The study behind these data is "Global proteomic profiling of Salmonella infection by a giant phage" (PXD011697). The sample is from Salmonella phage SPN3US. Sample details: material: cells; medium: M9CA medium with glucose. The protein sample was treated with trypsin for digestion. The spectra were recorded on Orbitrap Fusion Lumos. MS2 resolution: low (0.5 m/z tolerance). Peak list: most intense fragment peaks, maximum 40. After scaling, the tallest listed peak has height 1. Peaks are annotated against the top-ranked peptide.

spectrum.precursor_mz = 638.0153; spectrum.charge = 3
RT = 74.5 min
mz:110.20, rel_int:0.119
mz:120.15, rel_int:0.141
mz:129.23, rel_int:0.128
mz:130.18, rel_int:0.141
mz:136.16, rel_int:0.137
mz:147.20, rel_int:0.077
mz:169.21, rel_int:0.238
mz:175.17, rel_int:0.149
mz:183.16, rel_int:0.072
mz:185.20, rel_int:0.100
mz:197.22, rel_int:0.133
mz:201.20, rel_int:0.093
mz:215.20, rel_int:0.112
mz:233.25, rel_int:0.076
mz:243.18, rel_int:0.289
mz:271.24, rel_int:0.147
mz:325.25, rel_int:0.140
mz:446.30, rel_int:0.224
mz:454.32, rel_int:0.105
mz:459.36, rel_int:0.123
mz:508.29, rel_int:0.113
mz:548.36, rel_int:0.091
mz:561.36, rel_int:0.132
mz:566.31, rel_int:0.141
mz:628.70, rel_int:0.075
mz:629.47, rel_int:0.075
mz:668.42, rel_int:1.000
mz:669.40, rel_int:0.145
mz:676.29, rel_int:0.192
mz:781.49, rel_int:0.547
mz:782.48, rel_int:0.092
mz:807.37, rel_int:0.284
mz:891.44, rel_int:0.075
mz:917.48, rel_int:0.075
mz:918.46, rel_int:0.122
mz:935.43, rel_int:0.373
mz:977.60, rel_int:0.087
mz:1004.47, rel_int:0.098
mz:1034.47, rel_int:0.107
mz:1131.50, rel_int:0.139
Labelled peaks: y1 175.17; y4 446.30; y5 561.36; y6 676.29; y7 807.37; y8 935.43; y9 1034.47; y10 1131.50; y10^2 566.31; b4 454.32; b6 668.42; b7 781.49; b9 977.60; y2-NH3 271.24; y8-H2O 917.48; y8-H2O^2 459.36; b6 isotope 669.40; b7 isotope 782.48
Possible identities:
#1 RALIVDIPVQMDDGTIR, very strong, 99%
Mods: none | Theoretical neutral mass: 1911.0248 Da | Error: -0.4 ppm | Bonds covered: 10 of 16 | Measured neutral mass: 1911.024 Da | Stretches of unproven order: R1-I4, V5-D6, G14-I16